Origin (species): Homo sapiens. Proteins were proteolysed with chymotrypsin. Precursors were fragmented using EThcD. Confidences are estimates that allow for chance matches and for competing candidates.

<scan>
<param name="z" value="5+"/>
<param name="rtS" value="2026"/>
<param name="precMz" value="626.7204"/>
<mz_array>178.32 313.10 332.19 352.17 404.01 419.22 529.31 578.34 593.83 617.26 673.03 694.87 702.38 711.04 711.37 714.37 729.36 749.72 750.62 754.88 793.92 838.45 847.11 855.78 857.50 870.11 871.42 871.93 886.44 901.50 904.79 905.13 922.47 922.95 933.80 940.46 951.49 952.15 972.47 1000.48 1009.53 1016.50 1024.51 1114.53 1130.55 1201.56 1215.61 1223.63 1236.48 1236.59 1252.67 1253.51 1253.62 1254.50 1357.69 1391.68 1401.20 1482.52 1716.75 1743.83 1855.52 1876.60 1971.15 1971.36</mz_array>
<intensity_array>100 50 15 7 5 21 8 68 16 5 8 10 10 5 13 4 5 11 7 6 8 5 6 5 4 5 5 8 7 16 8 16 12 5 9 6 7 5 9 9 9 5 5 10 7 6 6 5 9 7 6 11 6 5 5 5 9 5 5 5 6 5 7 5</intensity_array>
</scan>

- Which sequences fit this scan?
  1) KADSSPVKAGVETTTPSKQSNNKYAASSYL | 0.99

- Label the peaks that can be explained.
  332.19 = c3, 419.22 = c4, 529.31 = c11²⁺, 593.83 = c12²⁺, 673.03 = c20³⁺, 694.87 = c14²⁺, 702.38 = c7, 711.04 = c21³⁺, 711.37 = c21³⁺+i, 729.36 = z13²⁺, 793.92 = c16²⁺, 871.42 = y16-NH3²⁺, 871.93 = z16²⁺, 886.44 = z8, 901.50 = c9, 904.79 = z26³⁺, 905.13 = z26³⁺+i, 933.80 = z27³⁺, 951.49 = c28³⁺, 972.47 = y18-NH3²⁺, 1000.48 = z9, 1016.50 = y9, 1114.53 = z10, 1130.55 = y10, 1201.56 = z11

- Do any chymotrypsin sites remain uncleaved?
  The sequence shows 2: after Y24 and Y29.

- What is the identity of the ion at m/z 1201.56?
  m/z: 1201.56 | Ion: z11 | Description: the last 11 residues (SNNKYAASSYL), charge 1+

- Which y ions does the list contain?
  y9 and y10.